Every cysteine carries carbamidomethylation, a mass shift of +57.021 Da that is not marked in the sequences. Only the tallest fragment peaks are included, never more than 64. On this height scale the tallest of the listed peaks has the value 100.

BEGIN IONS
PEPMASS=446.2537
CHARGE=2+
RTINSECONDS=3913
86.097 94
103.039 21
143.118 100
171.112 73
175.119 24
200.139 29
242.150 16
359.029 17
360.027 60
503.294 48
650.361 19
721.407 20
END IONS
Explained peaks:
* 143.118 = a2
* 86.097 = immonium L/I
* 171.112 = b2
* 503.294 = y4
* 175.119 = y1
* 650.361 = y5
* 242.150 = b3
Ranked matches: {"GLAFTLNR": "90%"}
Chemical formula: C40H66N12O11 | Calculated monoisotopic mass: 890.4974 Da | Mass error: -5.1 ppm | Intensity explained: 72% | Backbone bonds with an ion: 4 of 7 | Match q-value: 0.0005 | Residues the ladder does not order: G1-L2, T5-N7

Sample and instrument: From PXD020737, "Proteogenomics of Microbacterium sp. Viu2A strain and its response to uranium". Sample species: Microbacterium sp. The digest was prepared with trypsin. Tandem mass spectra were obtained on Q Exactive HF.